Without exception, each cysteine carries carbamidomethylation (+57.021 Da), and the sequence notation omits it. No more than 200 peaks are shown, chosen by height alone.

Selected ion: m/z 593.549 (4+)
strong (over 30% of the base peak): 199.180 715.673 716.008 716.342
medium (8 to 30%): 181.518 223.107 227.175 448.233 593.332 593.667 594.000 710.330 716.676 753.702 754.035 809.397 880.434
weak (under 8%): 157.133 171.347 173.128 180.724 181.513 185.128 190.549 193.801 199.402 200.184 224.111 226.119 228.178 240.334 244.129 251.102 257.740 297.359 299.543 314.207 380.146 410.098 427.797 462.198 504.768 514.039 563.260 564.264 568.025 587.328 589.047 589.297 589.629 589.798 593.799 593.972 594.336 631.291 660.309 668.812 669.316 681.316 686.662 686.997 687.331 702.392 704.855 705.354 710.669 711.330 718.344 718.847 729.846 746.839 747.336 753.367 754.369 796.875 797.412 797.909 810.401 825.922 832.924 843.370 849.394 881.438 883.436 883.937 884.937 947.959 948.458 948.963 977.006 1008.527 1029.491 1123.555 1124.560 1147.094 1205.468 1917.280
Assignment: LISYEDKNWVDKAVFDLCR
ID confidence: 0.99
PTMs: only the fixed ones | Calculated monoisotopic mass: 2370.1678 Da | Intensity explained: 73% | Bond coverage: 14 of 18 | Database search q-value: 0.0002
Fragment annotation: 199.180 -> a2 | 200.184 -> a2 iso1 | 223.107 -> internal SY-CO | 224.111 -> internal SY-CO iso1 | 227.175 -> b2 | 228.178 -> b2 iso1 | 244.129 -> internal DK | 251.102 -> internal SY | 314.207 -> b3 | 380.146 -> internal SYE | 448.233 -> y3 | 504.768 -> y8++ | 563.260 -> y4 | 564.264 -> y4 iso1 | 589.047 -> prec-H2O++++ | 589.297 -> y14+++ | 589.629 -> y14+++ iso1 | 686.662 -> y16+++ | 686.997 -> y16+++ iso1 | 687.331 -> y16+++ iso2 | 704.855 -> y11++ | 705.354 -> y11++ iso1 | 710.330 -> y5 | 711.330 -> y5 iso1 | 715.673 -> y17+++ | 716.008 -> y17+++ iso1 | 716.342 -> y17+++ iso2 | 716.676 -> y17+++ iso3 | 753.367 -> y18+++ | 809.397 -> y6 | 810.401 -> y6 iso1 | 825.922 -> y13++ | 880.434 -> y7 | 881.438 -> y7 iso1 | 883.436 -> y14++ | 883.937 -> y14++ iso1 | 947.959 -> y15++ | 948.458 -> y15++ iso1 | 948.963 -> y15++ iso2 | 1008.527 -> y8 | 1029.491 -> y16++ | 1123.555 -> y9 | 1124.560 -> y9 iso1

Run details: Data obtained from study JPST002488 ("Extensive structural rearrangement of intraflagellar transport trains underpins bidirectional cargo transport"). Taxonomy: Chlamydomonas reinhardtii. Experimental condition: strain: CC-4422 (dhc1b-3, mt+); genotype: dhc1b-3 temperature-sensitive dynein-2 heavy chain mutant; material: cilia; treatment: 34 °C for 10 hours, in situ DSSO cross-linking; medium: Tris-acetate-phosphate (TAP); extract: DSSO cross-linked peptides, size exclusion chromatography fraction; fraction: SEC C4. Protein digestion was performed with trypsin. These spectra were measured on Orbitrap Eclipse.